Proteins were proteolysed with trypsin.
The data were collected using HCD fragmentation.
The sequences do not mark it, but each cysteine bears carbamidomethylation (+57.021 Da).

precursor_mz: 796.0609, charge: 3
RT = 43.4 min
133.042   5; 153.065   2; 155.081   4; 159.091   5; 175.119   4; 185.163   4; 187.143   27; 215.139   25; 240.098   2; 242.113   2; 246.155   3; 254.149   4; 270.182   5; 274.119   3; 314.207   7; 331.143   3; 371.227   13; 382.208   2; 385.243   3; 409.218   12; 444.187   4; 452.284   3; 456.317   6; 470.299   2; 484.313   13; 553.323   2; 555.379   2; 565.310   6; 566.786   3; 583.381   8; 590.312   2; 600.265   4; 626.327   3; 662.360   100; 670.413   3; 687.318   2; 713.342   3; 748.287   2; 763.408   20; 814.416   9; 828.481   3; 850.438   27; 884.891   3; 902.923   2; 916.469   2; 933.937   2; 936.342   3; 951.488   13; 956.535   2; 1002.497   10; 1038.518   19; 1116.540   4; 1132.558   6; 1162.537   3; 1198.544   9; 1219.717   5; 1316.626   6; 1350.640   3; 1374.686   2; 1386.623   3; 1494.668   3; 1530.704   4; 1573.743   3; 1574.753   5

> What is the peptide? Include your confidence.
TLVGIVSWGSSTCSTSTPGVYAR
Posterior probability: 0.99
Could also be: nothing close

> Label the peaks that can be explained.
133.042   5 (immonium C(cam)); 153.065   2 (?); 155.081   4 (internal-PG); 159.091   5 (immonium W); 175.119   4 (y1); 185.163   4 (?); 187.143   27 (a2); 215.139   25 (b2); 240.098   2 (?); 242.113   2 (?); 246.155   3 (y2); 254.149   4 (internal-PGV); 270.182   5 (internal-LVG); 274.119   3 (internal-SW); 314.207   7 (b3); 331.143   3 (?); 371.227   13 (b4); 382.208   2 (y7 2+); 385.243   3 (?); 409.218   12 (y3); 444.187   4 (?); 452.284   3 (?); 456.317   6 (a5); 470.299   2 (?); 484.313   13 (b5); 553.323   2 (?); 555.379   2 (?); 565.310   6 (y5); 566.786   3 (?); 583.381   8 (b6); 590.312   2 (?); 600.265   4 (?); 626.327   3 (?); 662.360   100 (y6); 670.413   3 (b7); 687.318   2 (?); 713.342   3 (?); 748.287   2 (?); 763.408   20 (y7); 814.416   9 (?); 828.481   3 (?); 850.438   27 (y8); 884.891   3 (?); 902.923   2 (?); 916.469   2 (?); 933.937   2 (?); 936.342   3 (?); 951.488   13 (y9); 956.535   2 (?); 1002.497   10 (?); 1038.518   19 (y10); 1116.540   4 (?); 1132.558   6 (?); 1162.537   3 (?); 1198.544   9 (y11); 1219.717   5 (?); 1316.626   6 (?); 1350.640   3 (?); 1374.686   2 (?); 1386.623   3 (y13); 1494.668   3 (?); 1530.704   4 (?); 1573.743   3 (?); 1574.753   5 (?)